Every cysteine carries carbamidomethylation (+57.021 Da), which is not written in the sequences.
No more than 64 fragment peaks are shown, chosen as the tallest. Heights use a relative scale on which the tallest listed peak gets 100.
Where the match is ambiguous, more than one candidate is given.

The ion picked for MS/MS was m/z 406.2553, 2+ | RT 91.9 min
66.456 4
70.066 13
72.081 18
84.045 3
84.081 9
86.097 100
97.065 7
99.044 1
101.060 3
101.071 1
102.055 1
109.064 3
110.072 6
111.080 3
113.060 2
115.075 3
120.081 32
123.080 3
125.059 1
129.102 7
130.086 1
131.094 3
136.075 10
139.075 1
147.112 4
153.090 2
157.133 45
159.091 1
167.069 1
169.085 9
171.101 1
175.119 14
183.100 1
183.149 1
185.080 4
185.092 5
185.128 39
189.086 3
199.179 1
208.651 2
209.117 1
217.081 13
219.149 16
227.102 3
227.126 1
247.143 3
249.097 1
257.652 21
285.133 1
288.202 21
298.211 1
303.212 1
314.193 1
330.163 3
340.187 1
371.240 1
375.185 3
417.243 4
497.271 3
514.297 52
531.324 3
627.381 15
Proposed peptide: ALLPELR
Confidence: toss-up
Observed mass: 810.496 Da
Fragment annotation:
70.066,immonium P
84.045,immonium E-H2O
86.097,immonium L/I
102.055,immonium E
157.133,a2
175.119,y1
185.128,b2
227.102,internal PE
257.652,y4++
288.202,y2
298.211,b3
314.193,y5++
340.187,internal LPE
417.243,y3
497.271,y4-NH3
514.297,y4
627.381,y5

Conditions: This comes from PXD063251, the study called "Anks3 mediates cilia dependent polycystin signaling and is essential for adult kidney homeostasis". Sample source (organism): Mus musculus. Recorded for this sample: strain: Pkd1 flox/flox; Pax8rtTA; TetOCre; material: primary kidney cell culture; extract: anti-Anks3 immunoprecipitate, 75 kDa gel band. The digest was prepared with trypsin. MS/MS acquired on Q Exactive Plus.